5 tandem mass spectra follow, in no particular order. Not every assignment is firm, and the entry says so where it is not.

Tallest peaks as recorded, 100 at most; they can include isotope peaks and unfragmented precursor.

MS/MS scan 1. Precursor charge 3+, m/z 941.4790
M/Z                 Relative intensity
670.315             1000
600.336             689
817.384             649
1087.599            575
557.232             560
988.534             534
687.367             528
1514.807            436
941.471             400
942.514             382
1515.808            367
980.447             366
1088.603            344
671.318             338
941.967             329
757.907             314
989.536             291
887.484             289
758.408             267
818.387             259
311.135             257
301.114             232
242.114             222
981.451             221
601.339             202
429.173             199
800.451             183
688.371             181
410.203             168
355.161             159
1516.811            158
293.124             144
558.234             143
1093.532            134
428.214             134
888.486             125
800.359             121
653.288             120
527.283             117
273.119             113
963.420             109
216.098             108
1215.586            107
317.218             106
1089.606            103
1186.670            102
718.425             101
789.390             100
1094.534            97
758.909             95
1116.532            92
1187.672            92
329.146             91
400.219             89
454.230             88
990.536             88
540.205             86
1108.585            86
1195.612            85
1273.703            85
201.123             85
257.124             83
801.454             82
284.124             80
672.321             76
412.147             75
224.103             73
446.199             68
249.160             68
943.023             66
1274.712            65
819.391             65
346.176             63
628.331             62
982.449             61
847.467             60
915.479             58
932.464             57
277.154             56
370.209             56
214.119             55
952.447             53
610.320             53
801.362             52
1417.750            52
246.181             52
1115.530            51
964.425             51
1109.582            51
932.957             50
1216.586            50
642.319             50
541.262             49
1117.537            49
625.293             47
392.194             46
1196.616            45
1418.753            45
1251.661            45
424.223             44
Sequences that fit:
* [Carbamidomethyl]-NEQQLFYISQPGSSVVTSLSPGEAVK | 55%
* NE[Carbamidomethyl]QQLFYISQPGSSVVTSLSPGEAVK | 20%
The fragments leave the site open.
Assigned peaks (first sequence): y2 at 246.181 | y3 at 317.218 | y6 at 600.336 | y7 at 687.367 | y8 at 800.451 | y9 at 887.484 | y10 at 988.534 | y11 at 1087.599 | y12 at 1186.670 | y13 at 1273.703 | y15 at 1417.750 | y16 at 1514.807 | y16^2 at 757.907 | b2 at 301.114 | b3 at 429.173 | b4 at 557.232 | b5 at 670.315 | b6 at 817.384 | b7 at 980.447 | b8 at 1093.532 | b3-NH3 at 412.147 | b4-NH3 at 540.205 | b5-NH3 at 653.288 | b6-NH3 at 800.359 | b7-NH3 at 963.420 | a2 at 273.119 | a5 at 642.319 | a6 at 789.390 | a7 at 952.447 | int IS at 201.123 | int SQ at 216.098 | int PGS-H2O at 224.103 | int PGS at 242.114 | int YI-CO at 249.160 | int QQ at 257.124 | int YI at 277.154 | int PGE at 284.124 | int PGSS at 329.146 | int PGEA at 355.161 | int QQL at 370.209 | int LFY at 424.223 | int PGSSV at 428.214 | int PGEAV at 454.230 | int PGSSVV at 527.283 | b4 M+1 at 558.234 | y6 M+1 at 601.339 | b5 M+1 at 671.318 | b5 M+2 at 672.321 | y7 M+1 at 688.371 | y16^2 M+1 at 758.408 | y16^2 M+2 at 758.909 | b6-NH3 M+1 at 801.362 | y8 M+1 at 801.454 | b6 M+1 at 818.387 | b6 M+2 at 819.391 | y9 M+1 at 888.486 | b7-NH3 M+1 at 964.425 | b7 M+1 at 981.451 | b7 M+2 at 982.449 | y10 M+1 at 989.536 | y10 M+2 at 990.536 | y11 M+1 at 1088.603 | y11 M+2 at 1089.606 | b8 M+1 at 1094.534 | y12 M+1 at 1187.672 | y13 M+1 at 1274.712 | y15 M+1 at 1418.753 | y16 M+1 at 1515.808 | y16 M+2 at 1516.811

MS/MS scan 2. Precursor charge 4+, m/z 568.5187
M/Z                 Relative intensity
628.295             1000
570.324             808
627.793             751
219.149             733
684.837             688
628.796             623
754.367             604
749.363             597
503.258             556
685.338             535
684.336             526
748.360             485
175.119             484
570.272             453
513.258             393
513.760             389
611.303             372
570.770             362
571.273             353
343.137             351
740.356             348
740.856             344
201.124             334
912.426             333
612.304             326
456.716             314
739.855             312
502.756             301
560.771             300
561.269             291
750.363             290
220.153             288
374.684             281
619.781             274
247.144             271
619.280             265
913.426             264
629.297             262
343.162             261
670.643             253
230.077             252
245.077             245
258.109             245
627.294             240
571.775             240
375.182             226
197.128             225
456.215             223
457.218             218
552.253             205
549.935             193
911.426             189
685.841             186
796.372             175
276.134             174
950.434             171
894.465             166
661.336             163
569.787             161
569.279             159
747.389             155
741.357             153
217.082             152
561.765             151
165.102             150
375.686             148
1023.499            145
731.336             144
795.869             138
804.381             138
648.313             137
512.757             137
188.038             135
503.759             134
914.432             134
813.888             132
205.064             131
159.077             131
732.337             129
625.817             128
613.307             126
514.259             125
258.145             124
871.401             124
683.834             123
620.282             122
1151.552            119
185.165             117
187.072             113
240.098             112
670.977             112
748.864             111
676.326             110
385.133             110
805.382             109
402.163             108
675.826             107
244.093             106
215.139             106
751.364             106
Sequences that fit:
* VFQGTDEQLNDLYHNH[Carbamidomethyl]QR | 70%
Assigned peaks: y1 at 175.119 | y4 at 611.303 | y5 at 748.360 | y5^2 at 374.684 | y6 at 911.426 | y6^2 at 456.215 | y7^2 at 512.757 | y8^2 at 570.272 | y9^2 at 627.294 | y10^2 at 683.834 | b2 at 247.144 | y5-NH3 at 731.336 | a2 at 219.149 | int LND at 343.162 | int QGTD at 402.163 | a2 M+1 at 220.153 | y5^2 M+1 at 375.182 | y5^2 M+2 at 375.686 | y8^2 M+1 at 570.770 | y8^2 M+2 at 571.273 | y8^2 M+3 at 571.775 | y5-NH3 M+1 at 732.337

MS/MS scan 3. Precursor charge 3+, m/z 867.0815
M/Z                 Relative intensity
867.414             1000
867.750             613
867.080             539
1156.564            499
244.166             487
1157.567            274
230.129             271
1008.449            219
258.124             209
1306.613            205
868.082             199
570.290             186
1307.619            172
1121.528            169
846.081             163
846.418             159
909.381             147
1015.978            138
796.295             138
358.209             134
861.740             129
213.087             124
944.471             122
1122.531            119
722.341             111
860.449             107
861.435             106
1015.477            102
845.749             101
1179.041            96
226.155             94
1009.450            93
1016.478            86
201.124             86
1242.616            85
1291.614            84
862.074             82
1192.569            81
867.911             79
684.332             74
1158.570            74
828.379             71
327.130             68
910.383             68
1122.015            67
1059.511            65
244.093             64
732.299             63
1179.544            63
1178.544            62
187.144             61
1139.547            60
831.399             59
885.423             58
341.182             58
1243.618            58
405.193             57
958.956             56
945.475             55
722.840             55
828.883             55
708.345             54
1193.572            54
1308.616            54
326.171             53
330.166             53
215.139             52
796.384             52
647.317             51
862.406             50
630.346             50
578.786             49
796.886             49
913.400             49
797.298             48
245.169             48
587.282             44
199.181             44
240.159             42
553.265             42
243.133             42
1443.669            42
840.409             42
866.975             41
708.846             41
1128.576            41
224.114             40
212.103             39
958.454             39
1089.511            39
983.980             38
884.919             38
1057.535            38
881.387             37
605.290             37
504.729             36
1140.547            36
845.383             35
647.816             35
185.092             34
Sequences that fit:
* QFFM[Oxidation]ED[Dehydrated]IVLANHPDIFNPDNPK | 45%
* QFFM[Oxidation]E[Dehydrated]DIVLANHPDIFNPDNPK | 40%
The fragments leave the site open.
Assigned peaks (first sequence): y2 at 244.166 | y3 at 358.209 | y5 at 570.290 | y6 at 684.332 | y7 at 831.399 | y9 at 1059.511 | y10 at 1156.564 | y10^2 at 578.786 | y11^2 at 647.317 | b6 at 796.295 | b7 at 909.381 | b8 at 1008.449 | b9 at 1121.528 | b10 at 1192.569 | b11 at 1306.613 | b12 at 1443.669 | b12^2 at 722.341 | b14^2 at 828.379 | b15^2 at 884.919 | b16^2 at 958.454 | b17^2 at 1015.477 | b20^2 at 1178.544 | y2-H2O at 226.155 | y3-NH3 at 341.182 | y5-NH3 at 553.265 | y10-NH3 at 1139.547 | b2-H2O at 258.124 | b3-H2O at 405.193 | b6-CH4SO at 732.299 | b7-CH4SO at 845.383 | b9-CH4SO at 1057.535 | b10-CH4SO at 1128.576 | b11-CH4SO at 1242.616 | a7 at 881.387 | precursor-CH4SO^3 at 845.749 | precursor^3 at 867.080 | int PD-CO at 185.092 | int NP at 212.103 | int PD at 213.087 | int PDI at 326.171 | int NPD at 327.130 | int PDIFN at 587.282 | y2 M+1 at 245.169 | y11^2 M+1 at 647.816 | b12^2 M+1 at 722.840 | b6 M+1 at 797.298 | b14^2 M+1 at 828.883 | precursor-CH4SO^3 M+1 at 846.081 | precursor-CH4SO^3 M+2 at 846.418 | precursor^3 M+1 at 867.414 | precursor^3 M+2 at 867.750 | precursor^3 M+3 at 868.082 | b15^2 M+1 at 885.423 | b7 M+1 at 910.383 | b16^2 M+1 at 958.956 | b8 M+1 at 1009.450 | b17^2 M+1 at 1015.978 | b17^2 M+2 at 1016.478 | b9 M+1 at 1122.531 | y10-NH3 M+1 at 1140.547 | y10 M+1 at 1157.567 | y10 M+2 at 1158.570 | b20^2 M+1 at 1179.041 | b20^2 M+2 at 1179.544 | b10 M+1 at 1193.572 | b11-CH4SO M+1 at 1243.618 | b11 M+1 at 1307.619 | b11 M+2 at 1308.616

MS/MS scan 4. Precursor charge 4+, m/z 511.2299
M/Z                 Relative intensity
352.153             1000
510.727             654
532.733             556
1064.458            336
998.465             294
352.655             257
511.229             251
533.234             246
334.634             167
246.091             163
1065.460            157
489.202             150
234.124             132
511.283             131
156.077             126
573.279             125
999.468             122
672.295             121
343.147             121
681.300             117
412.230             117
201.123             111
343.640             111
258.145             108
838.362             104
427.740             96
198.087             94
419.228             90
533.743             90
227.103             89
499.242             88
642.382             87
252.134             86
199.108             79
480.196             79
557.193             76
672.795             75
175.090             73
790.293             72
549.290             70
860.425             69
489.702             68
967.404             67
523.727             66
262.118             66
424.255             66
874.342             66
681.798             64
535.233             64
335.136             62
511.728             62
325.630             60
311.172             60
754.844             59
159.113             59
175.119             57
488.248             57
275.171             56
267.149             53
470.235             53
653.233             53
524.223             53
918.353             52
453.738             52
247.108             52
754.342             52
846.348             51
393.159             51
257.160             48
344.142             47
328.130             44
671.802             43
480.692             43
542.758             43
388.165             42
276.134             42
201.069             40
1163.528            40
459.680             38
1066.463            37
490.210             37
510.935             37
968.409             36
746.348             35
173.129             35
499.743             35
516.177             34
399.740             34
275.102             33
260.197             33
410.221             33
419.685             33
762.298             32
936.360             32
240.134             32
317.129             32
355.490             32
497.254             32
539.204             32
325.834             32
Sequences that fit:
* AAMNFFQS[Dehydrated]VPEC[Carbamidomethyl]EHHQK | 90%
Modifications: dehydration on S8 and carbamidomethylation on C12; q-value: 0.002; Protein: Serine-protein kinase ATM (ATM, Q13315); Organism: Homo sapiens
Assigned peaks: y2 at 275.171 | y3 at 412.230 | y4 at 549.290 | y6 at 838.362 | y6^2 at 419.685 | y7 at 967.404 | y8 at 1064.458 | y8^2 at 532.733 | y8^3 at 355.490 | y9 at 1163.528 | y12^2 at 754.342 | b4 at 388.165 | b5 at 535.233 | y2-H2O at 257.160 | y2-NH3 at 258.145 | y8-H2O^2 at 523.727 | y11-H2O^2 at 671.802 | y11-NH3^2 at 672.295 | precursor^4 at 511.229 | int AMN at 317.129 | int MNF at 393.159 | int PEC[Carbamidomethyl]E at 516.177 | int PEC[Carbamidomethyl]EH at 653.233 | int PEC[Carbamidomethyl]EHH at 790.293 | y8^2 M+1 at 533.234 | y11-NH3^2 M+1 at 672.795 | y12^2 M+1 at 754.844 | y7 M+1 at 968.409 | y8 M+1 at 1065.460 | y8 M+2 at 1066.463

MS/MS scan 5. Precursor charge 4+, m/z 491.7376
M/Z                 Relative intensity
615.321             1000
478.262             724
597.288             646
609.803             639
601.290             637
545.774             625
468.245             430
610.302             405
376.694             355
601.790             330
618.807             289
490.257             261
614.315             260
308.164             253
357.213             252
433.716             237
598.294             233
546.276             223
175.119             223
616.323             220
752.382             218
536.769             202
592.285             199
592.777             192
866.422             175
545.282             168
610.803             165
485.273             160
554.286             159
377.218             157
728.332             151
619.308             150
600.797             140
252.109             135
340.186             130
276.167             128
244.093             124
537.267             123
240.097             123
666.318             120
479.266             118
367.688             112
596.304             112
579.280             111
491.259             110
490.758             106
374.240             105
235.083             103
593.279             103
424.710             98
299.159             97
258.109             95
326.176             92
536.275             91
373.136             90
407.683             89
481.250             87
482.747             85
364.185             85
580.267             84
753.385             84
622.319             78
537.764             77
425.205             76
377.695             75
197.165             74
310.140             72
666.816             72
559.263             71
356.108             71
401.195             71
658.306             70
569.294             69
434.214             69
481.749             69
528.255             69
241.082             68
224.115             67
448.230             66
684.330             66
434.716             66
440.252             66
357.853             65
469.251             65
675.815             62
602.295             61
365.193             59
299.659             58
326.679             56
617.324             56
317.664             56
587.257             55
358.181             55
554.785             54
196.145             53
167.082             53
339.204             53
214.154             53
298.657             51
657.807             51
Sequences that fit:
* KLDQ[Ammonia-loss]EMEQLNHHTTTR | 35%
* KLDQEMEQ[Ammonia-loss]LNHHTTTR | 25%
The fragments leave the site open.
Assigned peaks (first sequence): y1 at 175.119 | y2 at 276.167 | y3 at 377.218 | y4 at 478.262 | y5 at 615.321 | y5^2 at 308.164 | y6 at 752.382 | y6^2 at 376.694 | y7 at 866.422 | y7^2 at 433.716 | y9^2 at 554.286 | y10^2 at 618.807 | y11^2 at 684.330 | b3 at 357.213 | b4 at 468.245 | b5 at 597.288 | b6 at 728.332 | y5-H2O^2 at 299.159 | y6-H2O^2 at 367.688 | y7-H2O^2 at 424.710 | y7-NH3^2 at 425.205 | y8-H2O^2 at 481.250 | y9-H2O^2 at 545.282 | y9-NH3^2 at 545.774 | y10-H2O^2 at 609.803 | y11-NH3^2 at 675.815 | b3-H2O at 339.204 | b3-NH3 at 340.186 | b5-H2O at 579.280 | b5-NH3 at 580.267 | a4 at 440.252 | a5 at 569.294 | int NH-CO at 224.115 | int EQ-H2O at 240.097 | int Q[Ammonia-loss]E at 241.082 | int NH at 252.109 | int EQ at 258.109 | int DQ[Ammonia-loss]E at 356.108 | int LNH at 365.193 | y5-H2O^2 M+1 at 299.659 | b4 M+1 at 469.251 | y4 M+1 at 479.266 | y8-H2O^2 M+1 at 481.749 | y9-NH3^2 M+1 at 546.276 | y9^2 M+1 at 554.785 | b5 M+1 at 598.294 | y10-H2O^2 M+1 at 610.302 | y10-H2O^2 M+2 at 610.803 | y5 M+1 at 616.323 | y5 M+2 at 617.324 | y10^2 M+1 at 619.308 | y6 M+1 at 753.385

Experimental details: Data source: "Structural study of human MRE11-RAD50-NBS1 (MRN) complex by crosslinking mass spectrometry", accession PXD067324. The sample material stems from Homo sapiens. Crosslinking mass spectrometry of purified recombinant human MRE11-RAD50-NBS1 (MRN) complex bound to DNA in the presence of ATM, to support cryo-EM structural models of DNA end sensing. One crosslinked gel sample was injected twice with two stepped collision energy settings. The sample: material: purified recombinant MRN complex with ATM and DNA; strain: Expi293F (expression host); treatment: BS3 crosslinking with 80 bp dsDNA, ATP and ATM; extract: in-gel trypsin digest. Proteins were proteolysed with trypsin. Measured on Orbitrap Exploris 480. Fragments with a clear isotope pattern were recalculated as singly charged ions.